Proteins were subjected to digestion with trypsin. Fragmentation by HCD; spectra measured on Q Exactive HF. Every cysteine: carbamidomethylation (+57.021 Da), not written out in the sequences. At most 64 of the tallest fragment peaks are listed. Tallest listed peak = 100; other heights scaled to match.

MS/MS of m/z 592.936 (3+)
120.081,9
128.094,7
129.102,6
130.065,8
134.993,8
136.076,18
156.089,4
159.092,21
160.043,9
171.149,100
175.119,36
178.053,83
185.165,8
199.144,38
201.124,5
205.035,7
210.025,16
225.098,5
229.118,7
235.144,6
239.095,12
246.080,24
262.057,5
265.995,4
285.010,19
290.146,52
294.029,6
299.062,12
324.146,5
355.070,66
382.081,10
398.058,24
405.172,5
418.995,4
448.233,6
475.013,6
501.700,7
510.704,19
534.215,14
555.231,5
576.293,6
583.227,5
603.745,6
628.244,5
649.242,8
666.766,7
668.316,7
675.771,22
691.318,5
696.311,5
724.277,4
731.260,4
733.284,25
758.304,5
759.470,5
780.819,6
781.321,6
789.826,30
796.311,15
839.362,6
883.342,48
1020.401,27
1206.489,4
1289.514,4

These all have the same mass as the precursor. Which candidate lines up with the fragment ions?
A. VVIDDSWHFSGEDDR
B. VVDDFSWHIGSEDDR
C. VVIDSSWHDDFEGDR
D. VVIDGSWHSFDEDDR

Result: D, VVIDGSWHSFDEDDR.

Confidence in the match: 99%
Fragment annotation: 120.081 = Imm-F, 159.092 = Imm-W, 171.149 = a2, 175.119 = y1, 199.144 = b2, 201.124 = internal-ID-CO, 225.098 = internal-HS, 229.118 = internal-ID, 290.146 = y2, 324.146 = internal-WH, 405.172 = y3, 501.700 = y8-H2O²⁺, 510.704 = y8²⁺, 534.215 = y4, 603.745 = y9²⁺, 649.242 = y5, 666.766 = y11-H2O²⁺, 675.771 = y11²⁺, 724.277 = y12-H2O²⁺, 733.284 = y12²⁺, 780.819 = y13-H2O²⁺, 781.321 = y13-H2O²⁺ isotope, 789.826 = y13²⁺, 796.311 = y6, 839.362 = y14²⁺, 883.342 = y7, 1020.401 = y8, 1206.489 = y9